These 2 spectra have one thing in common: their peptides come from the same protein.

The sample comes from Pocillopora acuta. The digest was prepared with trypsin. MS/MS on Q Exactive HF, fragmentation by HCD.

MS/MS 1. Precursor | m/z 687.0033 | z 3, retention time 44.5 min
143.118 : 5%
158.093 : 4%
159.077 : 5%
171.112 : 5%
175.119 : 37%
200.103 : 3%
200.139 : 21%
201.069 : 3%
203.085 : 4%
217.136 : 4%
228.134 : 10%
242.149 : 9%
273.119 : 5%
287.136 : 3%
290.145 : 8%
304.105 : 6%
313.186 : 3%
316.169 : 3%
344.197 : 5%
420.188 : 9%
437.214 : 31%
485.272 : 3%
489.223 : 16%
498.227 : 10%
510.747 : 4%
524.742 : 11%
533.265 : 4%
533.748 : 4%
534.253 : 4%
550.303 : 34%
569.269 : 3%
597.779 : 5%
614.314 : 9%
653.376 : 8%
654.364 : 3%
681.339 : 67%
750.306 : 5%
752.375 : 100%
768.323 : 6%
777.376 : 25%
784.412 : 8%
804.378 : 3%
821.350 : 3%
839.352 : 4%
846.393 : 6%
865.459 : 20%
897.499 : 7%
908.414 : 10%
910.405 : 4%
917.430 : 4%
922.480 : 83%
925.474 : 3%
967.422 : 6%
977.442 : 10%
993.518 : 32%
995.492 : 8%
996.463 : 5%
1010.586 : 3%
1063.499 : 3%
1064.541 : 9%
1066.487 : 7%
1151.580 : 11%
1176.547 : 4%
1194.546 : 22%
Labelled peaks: y6 = 752.375 | y8 = 922.480 | y5 = 681.339 | y1 = 175.119 | y4 = 550.303 | y9 = 993.518 | y3 = 437.214 | b6 = 777.376 | b11 = 1194.546 | a2 = 200.139 | y7 = 865.459 | b8-H2O++ = 489.223 | b9-H2O++ = 524.742 | y11 = 1151.580 | b2 = 228.134 | b8-H2O = 977.442 | b7 = 908.414 | b8++ = 498.227 | int. AGL = 242.149 | b5 = 614.314 | y3-NH3 = 420.188 | y2 = 290.145 | b9 = 1066.487 | b11++ = 597.779 | int. GL = 171.112 | int. SA = 159.077 | int. GL-CO = 143.118 | y2-NH3 = 273.119 | b9++ 13C = 534.253 | b9++ = 533.748 | y1-NH3 = 158.093 | int. AM = 203.085 | b10++ = 569.269 | int. LAM = 316.169 | int. AAG = 200.103 | int. SAAG = 287.136 | b4 = 485.272 | int. AAGL = 313.186
Rank 1: NIKEEYMSAAGLAMLFDR
ID confidence: very high

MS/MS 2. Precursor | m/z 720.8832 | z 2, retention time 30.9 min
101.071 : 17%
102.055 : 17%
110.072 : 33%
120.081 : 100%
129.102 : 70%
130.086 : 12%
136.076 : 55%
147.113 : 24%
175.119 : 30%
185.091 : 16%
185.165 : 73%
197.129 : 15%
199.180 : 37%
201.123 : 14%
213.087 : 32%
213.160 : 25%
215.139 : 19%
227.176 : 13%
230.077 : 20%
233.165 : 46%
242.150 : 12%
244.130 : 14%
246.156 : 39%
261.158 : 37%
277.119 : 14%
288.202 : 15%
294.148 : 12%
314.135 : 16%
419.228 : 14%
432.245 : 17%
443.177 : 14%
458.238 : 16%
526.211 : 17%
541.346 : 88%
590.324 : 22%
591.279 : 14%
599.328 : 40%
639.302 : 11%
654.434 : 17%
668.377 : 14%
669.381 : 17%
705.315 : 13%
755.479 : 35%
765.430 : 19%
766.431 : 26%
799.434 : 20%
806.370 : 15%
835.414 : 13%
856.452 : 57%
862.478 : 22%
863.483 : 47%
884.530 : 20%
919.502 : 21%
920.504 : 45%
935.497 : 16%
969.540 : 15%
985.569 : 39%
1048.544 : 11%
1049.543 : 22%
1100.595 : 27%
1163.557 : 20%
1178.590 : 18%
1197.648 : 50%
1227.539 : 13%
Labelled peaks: y5 = 541.346 | y11 = 1197.648 | y11++ = 599.328 | y9 = 985.569 | y7 = 755.479 | y1 = 175.119 | y10 = 1100.595 | y11-H2O++ = 590.324 | y6 = 654.434 | immonium E = 102.055 | int. PDT = 314.135 | y2 = 288.202 | b3 = 244.130 | int. PDTE = 443.177
Rank 1: SGVPDTETIPVGLR
ID confidence: high
Apparently also in the isolation window: IFEEGPPPLPDAR, 2+, precursor 719.37. Ions: y2 = 246.156 | b2 = 261.158 | y4 = 458.238 | y6 = 668.377 | y7 = 765.430 | y8 = 862.478 | y9 = 919.502 | y10 = 1048.544

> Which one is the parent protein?
EF-hand domain-containing protein (pdam_00003990, A0A3M6TE70, Pocillopora damicornis).

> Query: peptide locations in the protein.
SGVPDTETIPVGLR (127-140), NIKEEYMSAAGLAMLFDR (428-445).

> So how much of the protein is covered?
Of the 583 residues in the protein, the peptides cover 32, or 5%.